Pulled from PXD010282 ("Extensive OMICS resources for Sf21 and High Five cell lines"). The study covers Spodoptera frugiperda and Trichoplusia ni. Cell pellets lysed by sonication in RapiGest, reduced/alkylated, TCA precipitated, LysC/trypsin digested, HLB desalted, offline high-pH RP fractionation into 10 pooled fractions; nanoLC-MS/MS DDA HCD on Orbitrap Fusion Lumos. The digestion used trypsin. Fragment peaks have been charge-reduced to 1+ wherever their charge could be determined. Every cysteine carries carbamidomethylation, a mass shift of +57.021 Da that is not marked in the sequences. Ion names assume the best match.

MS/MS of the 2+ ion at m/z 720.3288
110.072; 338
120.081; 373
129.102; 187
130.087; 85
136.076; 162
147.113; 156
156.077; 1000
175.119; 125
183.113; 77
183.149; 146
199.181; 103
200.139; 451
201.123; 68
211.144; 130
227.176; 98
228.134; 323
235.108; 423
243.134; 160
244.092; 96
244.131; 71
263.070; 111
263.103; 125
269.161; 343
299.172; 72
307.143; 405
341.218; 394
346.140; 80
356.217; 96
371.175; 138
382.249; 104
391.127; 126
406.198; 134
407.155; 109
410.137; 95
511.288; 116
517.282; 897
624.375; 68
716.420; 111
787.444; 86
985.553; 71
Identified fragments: 110.07 is imm H, 120.08 is imm F, 136.08 is imm Y, 156.08 is y1, 235.11 is a2, 263.10 is b2, 269.16 is y2, 346.14 is b3-64, 356.22 is int(IEI), 382.25 is y3, 391.13 is int(M[+15.9949]DQ), 406.20 is int(YIE), 407.16 is int(DQY), 410.14 is b3, 511.29 is y4, 624.38 is y5, 787.44 is y6
What it could be:
1) DFM[+15.9949]DQYIEIIH (prob. 99%)
Matched intensity: 46%
Cleavage: one end was not made by the enzyme
Stretches of unproven order: D1-F2, D4-Q5